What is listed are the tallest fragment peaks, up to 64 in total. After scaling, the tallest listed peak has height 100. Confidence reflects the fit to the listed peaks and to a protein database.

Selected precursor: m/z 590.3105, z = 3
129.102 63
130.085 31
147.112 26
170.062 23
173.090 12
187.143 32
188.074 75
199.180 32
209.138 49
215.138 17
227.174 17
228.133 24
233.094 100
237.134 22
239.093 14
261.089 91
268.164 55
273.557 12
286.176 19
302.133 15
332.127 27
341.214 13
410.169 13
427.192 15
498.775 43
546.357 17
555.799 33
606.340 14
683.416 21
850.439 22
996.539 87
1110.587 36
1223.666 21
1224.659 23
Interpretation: MEATLLNPSEHGLTKK (99%)
Molecular formula: C76H129N21O25S
Theoretical neutral mass: 1767.9189 Da
Precursor mass error: -5.2 ppm
Intensity explained: 77%
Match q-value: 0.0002
Source protein: Small ribosomal subunit protein uS2 (rpsB, A0A0K2GB56)
Position in protein: 117-132
Species: Nitrospira moscoviensis
Matched peaks: y1-H2O (129.102), y1-NH3 (130.085), y1 (147.112), int AT (173.090), int TL-CO (187.143), int LL-CO (199.180), int TL (215.138), int LL (227.174), int LN (228.133), a2 (233.094), b2 (261.089), int ATL-H2O (268.164), int ATL (286.176), int EAT (302.133), b3 (332.127), int LLN (341.214), y9^2+ (498.775), y5 (546.357), y10^2+ (555.799), y6 (683.416), y9 (996.539), y10 (1110.587), y11 (1223.666), y11 iso1 (1224.659)

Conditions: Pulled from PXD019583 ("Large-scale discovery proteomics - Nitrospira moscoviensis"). This one is from Nitrospira moscoviensis. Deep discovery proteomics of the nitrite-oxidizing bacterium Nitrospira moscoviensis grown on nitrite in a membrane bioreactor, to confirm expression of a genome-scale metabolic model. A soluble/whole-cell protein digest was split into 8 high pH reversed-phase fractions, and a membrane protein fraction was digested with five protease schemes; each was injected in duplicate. Recorded for this sample: run type: fraction series; strain: M-1; genome: NZ_CP011801.1; material: cells; medium: NOB mineral salts medium with nitrite; setting: membrane bioreactor, steady state; extract: soluble protein fraction, high pH reversed-phase fractionated; fraction: high pH fraction 5. The digestion used trypsin. Source instrument: Q Exactive.